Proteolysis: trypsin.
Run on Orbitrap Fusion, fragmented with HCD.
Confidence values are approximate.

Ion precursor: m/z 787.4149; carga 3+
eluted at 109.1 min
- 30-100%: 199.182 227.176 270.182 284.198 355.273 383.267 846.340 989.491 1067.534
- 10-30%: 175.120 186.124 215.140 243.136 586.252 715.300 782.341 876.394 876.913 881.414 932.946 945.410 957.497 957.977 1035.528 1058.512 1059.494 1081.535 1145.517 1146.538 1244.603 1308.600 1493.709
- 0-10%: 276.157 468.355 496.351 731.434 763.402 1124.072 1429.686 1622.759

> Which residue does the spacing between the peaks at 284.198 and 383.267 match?
The spacing comes out at 99.069. That corresponds to valine (V), residue mass 99.068.

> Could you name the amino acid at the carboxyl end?
It is lysine (K).

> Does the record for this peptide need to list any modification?
Yes. Modification(s): oxidation on M18.

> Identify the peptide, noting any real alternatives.
LLGVIIEEGKYSLVMEYM[+15.9949]EK
Assignment confidence: 99%
Runners-up: none found

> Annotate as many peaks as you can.
int GK at 186.124, a2 at 199.182, int IE-CO at 215.140, b2 at 227.176, int IE at 243.136, int LGV at 270.182, y2 at 276.157, b3 at 284.198, a4 at 355.273, b4 at 383.267, a5 at 468.355, b5 at 496.351, y4 at 586.252, y5 at 715.300, y6-CH4SO at 782.341, y6 at 846.340, y14(2+) at 876.394, y7-CH4SO at 881.414, y15(2+) at 932.946, y7 at 945.410, y16(2+) at 989.491, y18-CH4SO(2+) at 1035.528, y18(2+) at 1067.534, y9-CH4SO at 1081.535, y19(2+) at 1124.072, y9 at 1145.517, y10 at 1308.600, y12 at 1493.709, y13 at 1622.759

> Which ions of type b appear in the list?
b2, b3, b4 and b5.

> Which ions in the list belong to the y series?
y2, y4, y5, y6, y7, y9, y10, y12, y13, y14, y15, y16, y18 and y19.